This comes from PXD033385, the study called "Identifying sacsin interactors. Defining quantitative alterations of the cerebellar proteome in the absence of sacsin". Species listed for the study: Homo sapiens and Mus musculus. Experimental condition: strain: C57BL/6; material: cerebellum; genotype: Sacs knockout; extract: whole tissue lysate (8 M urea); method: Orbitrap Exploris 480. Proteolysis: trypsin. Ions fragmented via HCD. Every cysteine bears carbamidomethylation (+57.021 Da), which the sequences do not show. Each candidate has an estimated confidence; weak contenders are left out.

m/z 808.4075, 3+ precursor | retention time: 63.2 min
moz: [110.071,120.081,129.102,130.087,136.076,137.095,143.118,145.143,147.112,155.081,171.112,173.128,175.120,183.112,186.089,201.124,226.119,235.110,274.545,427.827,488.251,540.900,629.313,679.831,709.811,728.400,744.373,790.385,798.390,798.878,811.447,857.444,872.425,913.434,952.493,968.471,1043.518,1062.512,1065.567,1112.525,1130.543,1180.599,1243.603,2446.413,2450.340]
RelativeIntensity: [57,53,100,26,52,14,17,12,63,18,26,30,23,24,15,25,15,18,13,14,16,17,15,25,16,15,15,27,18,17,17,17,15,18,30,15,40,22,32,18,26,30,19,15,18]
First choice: ITREEVEGESLDLCLQQLYK
Estimated confidence: strong
Next best: none in contention
Modified residues: only the fixed ones | Elemental formula: C104H171N27O37S | Theoretical neutral mass: 2422.2050 Da | Precursor mass error: -1.8 ppm | Bond coverage: 9 of 19 | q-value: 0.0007 | Neutral mass: 2422.201 Da | Residues the ladder does not order: I1-E5, G8-E9, C14-Y19
Matched peaks: [(129.102, "y1-H2O"), (130.087, "y1-NH3"), (136.076, "imm(Y)"), (147.112, "y1"), (629.313, "b5"), (679.831, "b12^2"), (728.400, "b6"), (857.444, "b7"), (952.493, "y7"), (1043.518, "b9"), (1065.567, "y8"), (1112.525, "b10-H2O"), (1130.543, "b10"), (1180.599, "y9"), (1243.603, "b11")]